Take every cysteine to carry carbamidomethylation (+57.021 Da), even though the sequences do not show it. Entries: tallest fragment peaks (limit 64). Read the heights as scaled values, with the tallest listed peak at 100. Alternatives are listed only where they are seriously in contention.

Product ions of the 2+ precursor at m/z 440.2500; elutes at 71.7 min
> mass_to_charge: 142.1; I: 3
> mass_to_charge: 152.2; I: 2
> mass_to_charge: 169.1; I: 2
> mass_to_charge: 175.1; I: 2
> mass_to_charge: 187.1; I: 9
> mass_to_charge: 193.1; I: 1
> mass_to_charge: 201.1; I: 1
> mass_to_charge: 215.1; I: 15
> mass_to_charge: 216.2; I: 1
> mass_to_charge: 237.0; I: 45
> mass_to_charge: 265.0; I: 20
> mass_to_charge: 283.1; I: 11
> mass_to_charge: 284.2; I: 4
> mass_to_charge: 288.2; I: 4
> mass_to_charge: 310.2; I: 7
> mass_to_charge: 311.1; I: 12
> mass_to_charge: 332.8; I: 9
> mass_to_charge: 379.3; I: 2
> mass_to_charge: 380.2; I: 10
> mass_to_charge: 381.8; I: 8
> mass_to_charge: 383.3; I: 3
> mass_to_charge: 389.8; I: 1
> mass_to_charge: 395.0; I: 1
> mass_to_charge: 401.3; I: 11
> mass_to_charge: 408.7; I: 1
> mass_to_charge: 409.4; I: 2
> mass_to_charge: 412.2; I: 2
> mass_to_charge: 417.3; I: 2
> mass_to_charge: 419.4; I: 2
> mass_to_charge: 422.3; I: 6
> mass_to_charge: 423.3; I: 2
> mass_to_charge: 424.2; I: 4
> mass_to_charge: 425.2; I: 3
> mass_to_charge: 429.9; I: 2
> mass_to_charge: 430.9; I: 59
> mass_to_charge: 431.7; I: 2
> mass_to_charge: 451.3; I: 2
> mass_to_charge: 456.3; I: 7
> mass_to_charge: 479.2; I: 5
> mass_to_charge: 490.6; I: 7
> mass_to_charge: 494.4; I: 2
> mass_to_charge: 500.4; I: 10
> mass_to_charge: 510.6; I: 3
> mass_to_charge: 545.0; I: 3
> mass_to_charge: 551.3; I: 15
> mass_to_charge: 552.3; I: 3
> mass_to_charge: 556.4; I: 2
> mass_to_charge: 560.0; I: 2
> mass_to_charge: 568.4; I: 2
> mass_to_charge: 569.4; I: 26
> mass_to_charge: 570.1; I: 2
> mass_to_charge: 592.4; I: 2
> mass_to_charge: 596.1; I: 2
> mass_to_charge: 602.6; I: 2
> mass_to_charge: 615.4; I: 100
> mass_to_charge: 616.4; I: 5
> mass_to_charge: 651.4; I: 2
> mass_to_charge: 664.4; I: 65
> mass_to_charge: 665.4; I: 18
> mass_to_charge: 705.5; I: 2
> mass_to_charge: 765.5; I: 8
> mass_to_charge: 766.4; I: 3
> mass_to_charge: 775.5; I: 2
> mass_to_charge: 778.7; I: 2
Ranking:
  TYDVLLR, very strong
Theoretical neutral mass: 878.4862 Da; Error: -0.8 ppm; Share of listed intensity explained: 48%; Bond coverage: 5 of 6; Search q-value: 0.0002; Order taken from the database: T1-Y2
Peak labels:
ion	m/z
y_1	175.1
a_2	237.0
b_2	265.0
y_2	288.2
b_3	380.2
y_3-H2O	383.3
y_3	401.3
p-H2O++	430.9
b_4	479.2
y_4	500.4
b_5	592.4
y_5	615.4
y_5 isotope	616.4

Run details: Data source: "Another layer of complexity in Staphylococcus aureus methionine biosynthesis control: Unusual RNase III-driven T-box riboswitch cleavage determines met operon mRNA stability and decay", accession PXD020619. The sample was prepared from Staphylococcus aureus subsp. aureus str. Newman. Digestion protease: trypsin. The data were collected using CID fragmentation. Expect fragment mass errors of up to 0.5 m/z.